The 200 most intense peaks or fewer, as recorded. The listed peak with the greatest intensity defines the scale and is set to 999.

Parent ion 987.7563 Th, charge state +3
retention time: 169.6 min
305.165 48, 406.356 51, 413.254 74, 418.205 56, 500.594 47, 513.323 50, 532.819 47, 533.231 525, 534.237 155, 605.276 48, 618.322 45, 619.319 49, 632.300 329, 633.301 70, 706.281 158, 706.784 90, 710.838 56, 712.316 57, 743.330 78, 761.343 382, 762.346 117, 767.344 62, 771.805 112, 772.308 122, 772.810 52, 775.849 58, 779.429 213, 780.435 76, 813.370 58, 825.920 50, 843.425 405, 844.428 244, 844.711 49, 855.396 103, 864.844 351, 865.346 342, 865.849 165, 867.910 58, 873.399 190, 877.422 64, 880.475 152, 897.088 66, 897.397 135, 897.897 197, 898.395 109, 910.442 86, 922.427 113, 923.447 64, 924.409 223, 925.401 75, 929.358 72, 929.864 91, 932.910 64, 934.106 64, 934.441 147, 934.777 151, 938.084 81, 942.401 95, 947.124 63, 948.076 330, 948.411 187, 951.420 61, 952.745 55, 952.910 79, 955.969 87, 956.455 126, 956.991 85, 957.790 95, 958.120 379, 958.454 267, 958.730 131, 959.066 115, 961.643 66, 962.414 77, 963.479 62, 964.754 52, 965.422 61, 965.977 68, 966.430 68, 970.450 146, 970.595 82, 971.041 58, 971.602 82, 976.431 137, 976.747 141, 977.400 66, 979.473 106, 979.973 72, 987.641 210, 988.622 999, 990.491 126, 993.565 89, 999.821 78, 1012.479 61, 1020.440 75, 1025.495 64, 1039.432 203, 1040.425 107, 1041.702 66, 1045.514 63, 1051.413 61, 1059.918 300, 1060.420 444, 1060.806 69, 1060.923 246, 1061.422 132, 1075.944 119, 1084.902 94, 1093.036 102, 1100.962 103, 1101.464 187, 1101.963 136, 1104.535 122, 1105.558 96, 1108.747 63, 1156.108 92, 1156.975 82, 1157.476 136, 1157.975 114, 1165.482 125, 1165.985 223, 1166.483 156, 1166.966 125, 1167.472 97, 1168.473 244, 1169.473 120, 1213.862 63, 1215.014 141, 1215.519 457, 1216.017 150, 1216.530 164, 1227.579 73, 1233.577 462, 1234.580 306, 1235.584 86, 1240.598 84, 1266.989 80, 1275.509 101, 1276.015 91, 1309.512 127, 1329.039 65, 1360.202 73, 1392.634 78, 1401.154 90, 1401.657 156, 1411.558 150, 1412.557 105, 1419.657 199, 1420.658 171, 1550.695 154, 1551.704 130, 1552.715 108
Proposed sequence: WILDTDVFNEWMNEEDYEVDENR, confident, 99%
Calculated mass: 2960.2447 Da
Share of listed intensity explained: 41%
Bond coverage: 15 of 22
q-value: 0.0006
Protein: SWI/SNF complex subunit SMARCC1 (Smarcc1, P97496)
Position in protein: 268-290
Taxon: Mus musculus
Observed mass: 2960.247 Da
Order not shown by the fragments: W1-L3, D4-T5, D6-V7, N13-E14, E21-R23
Fragment ions: 418.205 y3+, 533.231 y4+, 632.300 y5+, 761.343 y6+, 924.409 y7+, 1039.432 y8+, 1168.473 y9+, 1411.558 y11+, 706.281 y11++, 771.805 y12++, 864.844 y13++, 929.358 y14++, 1059.918 y16++, 1166.966 y18++, 413.254 b3+, 843.425 b7+, 990.491 b8+, 1104.535 b9+, 1233.577 b10+, 1419.657 b11+, 1550.695 b12+, 743.330 y6-H2O+, 1051.413 y16-NH3++, 534.237 y4+ 13C, 633.301 y5+ 13C, 706.784 y11++ 13C, 762.346 y6+ 13C, 772.308 y12++ 13C, 772.810 y12++ 13C2, 844.428 b7+ 13C, 865.346 y13++ 13C, 865.849 y13++ 13C2, 929.864 y14++ 13C, 1060.420 y16++ 13C, 1060.923 y16++ 13C2, 1061.422 y16++ 13C3, 1167.472 y18++ 13C, 1169.473 y9+ 13C, 1234.580 b10+ 13C, 1235.584 b10+ 13C2, 1412.557 y11+ 13C, 1420.658 b11+ 13C, 1551.704 b12+ 13C, 1552.715 b12+ 13C2

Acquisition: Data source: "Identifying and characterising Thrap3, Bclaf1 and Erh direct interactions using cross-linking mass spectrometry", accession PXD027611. In terms of species, the sample is from Mus musculus. Conditions of this sample: strain: mouse embryonic stem cells; material: nuclear extract; treatment: DSSO cross-linking; extract: anti-ARID1A immunoprecipitation, high-pH reversed-phase fractionated. Digestion protease: trypsin. Setup: Orbitrap Fusion Lumos, CID.